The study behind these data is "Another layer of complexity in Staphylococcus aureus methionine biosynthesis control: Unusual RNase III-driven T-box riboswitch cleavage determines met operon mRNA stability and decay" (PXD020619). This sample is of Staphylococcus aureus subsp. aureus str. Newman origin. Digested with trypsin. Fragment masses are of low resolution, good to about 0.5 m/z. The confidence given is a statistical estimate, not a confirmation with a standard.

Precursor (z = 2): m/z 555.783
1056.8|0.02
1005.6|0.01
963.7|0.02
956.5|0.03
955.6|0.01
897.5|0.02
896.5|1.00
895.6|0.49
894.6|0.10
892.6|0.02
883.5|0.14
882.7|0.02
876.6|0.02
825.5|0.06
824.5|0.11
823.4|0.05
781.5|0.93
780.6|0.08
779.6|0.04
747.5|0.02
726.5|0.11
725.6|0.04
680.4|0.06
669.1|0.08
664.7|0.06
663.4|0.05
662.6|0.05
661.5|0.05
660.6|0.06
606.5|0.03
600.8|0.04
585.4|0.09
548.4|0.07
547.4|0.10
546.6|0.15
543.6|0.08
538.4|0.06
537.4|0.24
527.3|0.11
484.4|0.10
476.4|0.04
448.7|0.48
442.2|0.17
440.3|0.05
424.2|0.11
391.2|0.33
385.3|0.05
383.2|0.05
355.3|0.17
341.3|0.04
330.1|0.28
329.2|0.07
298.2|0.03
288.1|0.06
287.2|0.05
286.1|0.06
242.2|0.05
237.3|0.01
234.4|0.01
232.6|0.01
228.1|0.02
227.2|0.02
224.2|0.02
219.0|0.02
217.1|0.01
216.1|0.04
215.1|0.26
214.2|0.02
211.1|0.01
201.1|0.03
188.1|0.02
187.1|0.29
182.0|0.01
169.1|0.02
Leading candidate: DVDPVAEVMK(+8.01) [98%]
Elemental formula: C41[13C]6H79N9[15N]2O17S | Intensity explained: 51% | Protein match: Alcohol dehydrogenase (adh, Q99W07) | Taxon: Staphylococcus aureus | Neutral mass: 1109.551 Da
Ion assignments:
- 286.1: y2+
- 385.3: y3+
- 585.4: y5+
- 781.5: y7+
- 391.2: y7++
- 896.5: y8+
- 448.7: y8++
- 215.1: b2+
- 330.1: b3+
- 726.5: b7+
- 956.5: b9+
- 187.1: a2+
- 897.5: y8+ isotope